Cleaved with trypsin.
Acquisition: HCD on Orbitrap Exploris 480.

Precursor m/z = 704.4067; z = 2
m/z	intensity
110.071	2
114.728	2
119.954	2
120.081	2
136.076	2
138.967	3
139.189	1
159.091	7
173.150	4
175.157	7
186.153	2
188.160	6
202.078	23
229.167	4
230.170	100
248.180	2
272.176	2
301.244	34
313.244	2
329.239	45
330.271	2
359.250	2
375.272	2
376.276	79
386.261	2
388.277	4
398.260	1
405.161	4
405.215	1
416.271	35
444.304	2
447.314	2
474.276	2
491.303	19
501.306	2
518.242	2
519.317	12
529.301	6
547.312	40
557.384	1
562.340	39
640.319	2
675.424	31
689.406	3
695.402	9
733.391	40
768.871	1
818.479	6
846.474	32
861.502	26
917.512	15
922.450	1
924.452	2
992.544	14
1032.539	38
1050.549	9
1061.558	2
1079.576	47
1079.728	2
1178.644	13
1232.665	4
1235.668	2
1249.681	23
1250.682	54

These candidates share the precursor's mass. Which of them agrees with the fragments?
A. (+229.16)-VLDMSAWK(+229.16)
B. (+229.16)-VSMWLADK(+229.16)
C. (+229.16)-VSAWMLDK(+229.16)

Option B: (+229.16)-VSMWLADK(+229.16). b and y ions matched in the spectrum: 5 for A, 14 for B and 8 for C.

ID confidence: 99%
Fragment ions:
| m/z | ion |
|---|---|
| 376.276 | y1 |
| 491.303 | y2 |
| 562.340 | y3 |
| 675.424 | y4 |
| 861.502 | y5 |
| 992.544 | y6 |
| 1079.576 | y7 |
| 329.239 | b1 |
| 416.271 | b2 |
| 547.312 | b3 |
| 733.391 | b4 |
| 846.474 | b5 |
| 917.512 | b6 |
| 1032.539 | b7 |
| 359.250 | y1-NH3 |
| 474.276 | y2-NH3 |
| 1061.558 | y7-H2O |
| 398.260 | b2-H2O |
| 529.301 | b3-H2O |
| 301.244 | a1 |
| 388.277 | a2 |
| 519.317 | a3 |
| 818.479 | a5 |
| 695.402 | precursor-H2O²⁺ |
| 405.161 | int(SMW) |
| 518.242 | int(SMWL) |
| 159.091 | immonium W |
| 230.170 | cleaved tag |